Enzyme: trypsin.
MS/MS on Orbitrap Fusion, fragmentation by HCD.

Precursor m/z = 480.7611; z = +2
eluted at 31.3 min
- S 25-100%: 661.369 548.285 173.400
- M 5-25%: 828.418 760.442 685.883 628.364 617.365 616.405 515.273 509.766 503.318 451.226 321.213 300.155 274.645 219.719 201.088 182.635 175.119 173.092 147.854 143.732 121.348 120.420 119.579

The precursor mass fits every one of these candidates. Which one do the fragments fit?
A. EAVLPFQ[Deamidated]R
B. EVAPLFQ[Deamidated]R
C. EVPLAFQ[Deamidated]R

It's A: EAVLPFQ[Deamidated]R. How many b and y ions does each candidate match? 8 for A, 4 for B and 2 for C.

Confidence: 95%
Ions assigned: 173.092 is a2+, 175.119 is y1+, 201.088 is b2+, 274.645 is y4++, 300.155 is b3+, 451.226 is y3+, 548.285 is y4+, 661.369 is y5+, 760.442 is y6+